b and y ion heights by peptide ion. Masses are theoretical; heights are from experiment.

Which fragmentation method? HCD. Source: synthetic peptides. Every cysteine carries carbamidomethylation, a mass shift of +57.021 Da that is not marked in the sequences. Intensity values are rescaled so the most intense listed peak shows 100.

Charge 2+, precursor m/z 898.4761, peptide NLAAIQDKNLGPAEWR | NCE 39
175.119 <53%> y1
228.134 <100%> b2
299.171 <95%> b3
361.198 <44%> y2
370.208 <48%> b4
658.331 <23%> y5
715.352 <45%> y6
828.436 <32%> y7
942.479 <35%> y8
1070.574 <60%> y9
1185.601 <32%> y10
1313.660 <47%> y11
1426.744 <17%> y12
1497.781 <22%> y13
1568.818 <22%> y14

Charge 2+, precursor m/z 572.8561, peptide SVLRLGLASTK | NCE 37
147.113 <100%> y1
187.108 <32%> b2
248.160 <59%> y2
300.192 <5%> b3
313.703 <3%> b6^2
335.193 <35%> y3
406.230 <14%> y4
423.264 <2%> y8^2
456.293 <24%> b4
479.806 <5%> y9^2
519.314 <4%> y5
529.340 <4%> y10^2
569.377 <6%> b5
576.335 <13%> y6
626.398 <31%> b6
689.419 <12%> y7
739.482 <62%> b7
810.520 <81%> b8
845.520 <7%> y8
897.552 <57%> b9
958.604 <23%> y9
998.599 <21%> b10

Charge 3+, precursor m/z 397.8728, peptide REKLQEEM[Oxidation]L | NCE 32
132.102 <87%> y1
264.169 <28%> b4^2
286.151 <47%> b2
392.719 <48%> b6^2
414.246 <100%> b3
457.241 <100%> b7^2
527.330 <31%> b4
655.389 <27%> b5
784.431 <15%> b6
913.474 <10%> b7

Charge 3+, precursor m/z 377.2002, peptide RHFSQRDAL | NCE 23
132.102 <23%> y1
147.587 <18%> b2^2
221.121 <18%> b3^2
264.638 <23%> b4^2
294.167 <82%> b2
406.717 <5%> b6^2
418.717 <9%> y7^2
441.236 <9%> b3
464.231 <82%> b7^2
474.267 <14%> y4
499.749 <100%> b8^2
602.326 <41%> y5
689.358 <64%> y6
836.426 <9%> y7

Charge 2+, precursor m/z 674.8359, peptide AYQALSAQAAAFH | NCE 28
156.077 <28%> y1
235.108 <31%> b2
303.145 <24%> y2
358.180 <3%> y7^2
363.166 <87%> b3
374.182 <35%> y3
401.696 <2%> y8^2
434.203 <72%> b4
445.219 <23%> y4
458.238 <2%> y9^2
516.257 <26%> y5
547.287 <19%> b5
557.786 <12%> y11^2
634.320 <7%> b6
639.317 <2%> y12^2
644.315 <21%> y6
705.357 <2%> b7
715.352 <40%> y7
802.384 <100%> y8
833.415 <2%> b8
904.452 <3%> b9
915.468 <50%> y9
975.489 <2%> b10
986.505 <54%> y10
1114.564 <9%> y11

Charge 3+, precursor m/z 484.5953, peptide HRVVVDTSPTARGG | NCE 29
246.656 <9%> b4^2
279.653 <57%> y6^2
294.167 <2%> b2
296.190 <9%> b5^2
323.169 <7%> y7^2
353.703 <36%> b6^2
360.199 <7%> y4
393.236 <2%> b3
404.227 <26%> b7^2
447.743 <12%> b8^2
461.247 <19%> y5
492.304 <9%> b4
558.299 <100%> y6
591.373 <7%> b5
645.331 <16%> y7
706.399 <18%> b6
746.379 <7%> y8
807.447 <9%> b7
861.406 <6%> y9
894.479 <8%> b8

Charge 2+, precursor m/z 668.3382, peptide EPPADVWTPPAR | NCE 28
175.119 <4%> y1
227.103 <7%> b2
343.209 <5%> y3
440.262 <100%> y4
541.309 <44%> y5
555.291 <24%> y10^2
603.817 <25%> y11^2
609.288 <4%> b6
727.389 <72%> y6
795.367 <1%> b7
826.457 <25%> y7
896.415 <3%> b8
941.484 <19%> y8
1012.521 <9%> y9
1109.574 <48%> y10

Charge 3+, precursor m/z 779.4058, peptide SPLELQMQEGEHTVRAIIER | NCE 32
175.119 <26%> y1
185.092 <32%> b2
298.176 <27%> b3
427.219 <44%> b4
540.303 <21%> b5
640.857 <29%> y11^2
668.361 <9%> b6
705.378 <27%> y12^2
769.408 <34%> y13^2
834.928 <99%> y14^2
898.957 <86%> y15^2
955.499 <100%> y16^2
1020.021 <76%> y17^2
1076.563 <47%> y18^2

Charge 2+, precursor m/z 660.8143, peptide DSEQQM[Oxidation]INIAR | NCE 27
175.119 <24%> y1
203.066 <14%> b2
246.156 <75%> y2
332.109 <17%> b3
359.240 <32%> y3
367.205 <2%> y6^2
431.234 <10%> y7^2
460.167 <17%> b4
473.283 <100%> y4
495.263 <23%> y8^2
559.785 <9%> y9^2
586.367 <64%> y5
588.226 <13%> b5
603.301 <3%> y10^2
733.403 <68%> y6
735.261 <14%> b6
848.345 <8%> b7
861.461 <92%> y7
962.388 <4%> b8
989.520 <33%> y8
1075.472 <9%> b9
1118.562 <5%> y9
1146.510 <1%> b10

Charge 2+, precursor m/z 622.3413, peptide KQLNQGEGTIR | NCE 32
175.119 <16%> y1
257.161 <12%> b2
288.203 <4%> y2
370.245 <12%> b3
389.251 <2%> y3
446.272 <23%> y4
484.288 <3%> b4
558.294 <6%> y10^2
575.315 <6%> y5
612.346 <3%> b5
632.336 <45%> y6
760.395 <24%> y7
798.410 <3%> b7
874.438 <57%> y8
956.480 <2%> b9
987.522 <100%> y9
1069.564 <3%> b10
1115.580 <41%> y10

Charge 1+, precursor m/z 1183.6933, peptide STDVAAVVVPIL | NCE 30
245.186 <2%> y2
304.114 <9%> b3
342.239 <21%> y3
403.182 <19%> b4
441.307 <10%> y4
474.219 <23%> b5
545.257 <68%> b6
644.325 <100%> b7
743.393 <48%> b8
842.462 <5%> b9

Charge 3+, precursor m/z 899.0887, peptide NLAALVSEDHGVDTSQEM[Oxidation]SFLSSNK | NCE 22
147.113 <1%> y1
228.134 <58%> b2
261.156 <3%> y2
299.171 <40%> b3
348.188 <8%> y3
370.208 <34%> b4
435.220 <18%> y4
483.293 <20%> b5
529.745 <2%> y9^2
548.304 <8%> y5
582.361 <12%> b6
593.774 <3%> y10^2
637.290 <3%> y11^2
661.323 <1%> b13^2
669.393 <2%> b7
687.814 <2%> y12^2
695.372 <4%> y6
711.847 <4%> b14^2
745.327 <3%> y13^2
782.404 <9%> y7
819.392 <2%> b16^2
823.372 <2%> y15^2
883.913 <4%> b17^2
891.902 <4%> y16^2
929.440 <8%> y8
949.415 <6%> y17^2
957.431 <3%> b18^2
1000.947 <2%> b19^2
1013.937 <11%> y18^2
1057.453 <55%> y19^2
1058.482 <25%> y9
1074.481 <1%> b20^2
1106.987 <58%> y20^2
1131.023 <2%> b21^2
1163.529 <46%> y21^2
1186.541 <5%> y10
1199.047 <67%> y22^2
1206.611 <6%> b12
1234.566 <100%> y23^2
1273.573 <4%> y11
1321.638 <3%> b13
1374.621 <4%> y12
1422.686 <3%> b14
1489.647 <5%> y13
1509.718 <2%> b15
1637.777 <1%> b16
1645.737 <1%> y15

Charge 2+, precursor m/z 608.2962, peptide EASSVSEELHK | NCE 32
147.113 <11%> y1
201.087 <21%> b2
284.172 <29%> y2
288.119 <5%> b3
371.690 <3%> y6^2
375.151 <3%> b4
397.256 <12%> y3
421.224 <8%> y7^2
464.740 <8%> y8^2
508.256 <18%> y9^2
526.298 <10%> y4
543.775 <5%> y10^2
655.341 <13%> y5
742.373 <100%> y6
841.441 <26%> y7
928.473 <19%> y8
1015.505 <29%> y9
1069.480 <1%> b10
1086.543 <2%> y10